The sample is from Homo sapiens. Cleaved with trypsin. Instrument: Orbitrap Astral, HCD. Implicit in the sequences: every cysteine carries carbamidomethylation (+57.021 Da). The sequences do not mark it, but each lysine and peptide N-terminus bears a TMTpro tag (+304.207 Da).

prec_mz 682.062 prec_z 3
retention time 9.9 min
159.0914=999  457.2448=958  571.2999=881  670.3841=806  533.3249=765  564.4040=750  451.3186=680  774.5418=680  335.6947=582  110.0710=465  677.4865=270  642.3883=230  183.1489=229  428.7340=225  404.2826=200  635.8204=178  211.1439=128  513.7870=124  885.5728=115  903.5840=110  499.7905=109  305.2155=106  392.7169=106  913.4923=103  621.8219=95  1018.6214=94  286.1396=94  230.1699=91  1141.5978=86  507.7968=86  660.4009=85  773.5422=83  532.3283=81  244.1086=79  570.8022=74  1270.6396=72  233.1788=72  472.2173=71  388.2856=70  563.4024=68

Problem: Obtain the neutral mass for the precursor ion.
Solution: In daltons, 2043.164, from (m/z − 1.00728) × 3.

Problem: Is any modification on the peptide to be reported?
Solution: No, nothing to report.

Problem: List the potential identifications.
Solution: VEHWGLDEPLLK
Posterior probability: 99%

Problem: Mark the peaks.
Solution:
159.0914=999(imm(W))  457.2448=958(b5++)  571.2999=881(b7++)  670.3841=806(b3)  533.3249=765(b2)  564.4040=750(y2)  451.3186=680(y1)  774.5418=680(y4)  335.6947=582(b3++)  110.0710=465(imm(H))  677.4865=270(y3)  642.3883=230(a3)  183.1489=229(internal PL-CO)  428.7340=225(b4++)  404.2826=200(b1)  635.8204=178(b8++)  211.1439=128(internal PL)  513.7870=124(b6++)  885.5728=115(y5-H2O)  903.5840=110(y5)  499.7905=109(?)  305.2155=106(cleaved tag)  392.7169=106(?)  913.4923=103(b5)  621.8219=95(?)  1018.6214=94(y6)  286.1396=94(internal GLD)  230.1699=91(?)  1141.5978=86(b7)  507.7968=86(?)  660.4009=85(?)  773.5422=83(?)  532.3283=81(?)  244.1086=79(internal WG)  570.8022=74(?)  1270.6396=72(b8)  233.1788=72(?)  472.2173=71(internal WGLD)  388.2856=70(?)  563.4024=68(?)

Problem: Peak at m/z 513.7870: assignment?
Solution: m/z 513.7870 corresponds to b6++, i.e. the first 6 residues (VEHWGL), charge 2+.